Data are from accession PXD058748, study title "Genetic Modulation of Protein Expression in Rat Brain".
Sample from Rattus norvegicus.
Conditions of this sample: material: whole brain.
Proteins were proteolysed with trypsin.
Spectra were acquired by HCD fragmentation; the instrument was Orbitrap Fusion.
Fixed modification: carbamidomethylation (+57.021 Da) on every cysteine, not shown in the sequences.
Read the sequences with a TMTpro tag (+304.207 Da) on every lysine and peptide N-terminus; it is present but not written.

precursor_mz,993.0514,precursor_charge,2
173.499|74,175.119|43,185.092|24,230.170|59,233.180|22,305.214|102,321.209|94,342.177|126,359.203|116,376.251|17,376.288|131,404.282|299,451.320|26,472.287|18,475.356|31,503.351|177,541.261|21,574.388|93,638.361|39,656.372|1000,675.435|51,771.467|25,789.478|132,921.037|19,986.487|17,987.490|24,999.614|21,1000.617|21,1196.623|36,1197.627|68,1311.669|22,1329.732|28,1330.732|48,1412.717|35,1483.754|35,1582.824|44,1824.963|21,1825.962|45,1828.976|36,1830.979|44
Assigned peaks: y1 175.12, y3 359.20, y4 472.29, y6 656.37, y10 986.49, y12 1196.62, b1 404.28, b2 503.35, b3 574.39, b4 675.44, b5 789.48, b7 999.61, b11 1329.73, y3-NH3 342.18, y6-H2O 638.36, b5-H2O 771.47, a1 376.29, a2 475.36, internal PS 185.09, internal PIGTGD 541.26, whole tag 305.21, b7 iso1 1000.62
Candidates: {"VVATNPIGTGDPSIPSR": 0.99}
Mods: only the fixed ones | Molecular formula: C80[13C]7H146N22[15N]2O28 | Theoretical neutral mass: 1984.0914 Da | Bond coverage: 10 of 16 | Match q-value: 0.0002 | Taxon: Rattus norvegicus | Precursor neutral mass: 1984.088 Da | Order not shown by the fragments: P6-I7, G8-D11, P12-S13, P15-S16